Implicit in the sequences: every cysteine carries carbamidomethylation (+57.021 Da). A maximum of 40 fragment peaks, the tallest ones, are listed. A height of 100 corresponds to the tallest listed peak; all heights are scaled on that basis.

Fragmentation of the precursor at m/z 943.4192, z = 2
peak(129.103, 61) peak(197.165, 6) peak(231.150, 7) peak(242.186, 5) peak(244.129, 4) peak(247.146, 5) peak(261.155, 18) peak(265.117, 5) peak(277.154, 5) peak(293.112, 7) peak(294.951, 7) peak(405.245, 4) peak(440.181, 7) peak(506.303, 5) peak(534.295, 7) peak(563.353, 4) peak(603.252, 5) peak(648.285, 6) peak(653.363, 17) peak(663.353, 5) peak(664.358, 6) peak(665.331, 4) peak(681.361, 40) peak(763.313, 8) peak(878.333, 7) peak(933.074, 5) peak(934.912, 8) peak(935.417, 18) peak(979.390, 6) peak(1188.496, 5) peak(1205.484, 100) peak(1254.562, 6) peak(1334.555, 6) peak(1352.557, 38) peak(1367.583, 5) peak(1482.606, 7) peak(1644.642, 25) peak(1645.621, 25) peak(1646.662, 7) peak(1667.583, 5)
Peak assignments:
mz,ion
1205.48,y10
129.10,y1-H2O
681.36,b5
1352.56,y11
1644.64,y13
261.16,y2
653.36,a5
934.91,precursor-NH3++
763.31,y6
878.33,y7
293.11,int YE
440.18,int YEF
534.30,b4
1334.56,y11-H2O
979.39,y8
648.29,y5
603.25,y10++
663.35,b5-H2O
1367.58,b11
277.15,int IY
242.19,b2
265.12,int YE-CO
244.13,y2-NH3
405.25,b3
Assignment: KIYEFPETDDEEENK 99%
Molecular formula: C82H120N18O33
Mass error: -1.4 ppm
Source protein: Septin-7 (SEPTIN7, Q16181)
Position in protein: 221-235
Protein's organism: Homo sapiens
Observed mass: 1884.824 Da
Order not shown by the fragments: K1-I2, P6-E7, N14-K15

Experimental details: The biological material was derived from Homo sapiens. MS2 fragmentation method: HCD.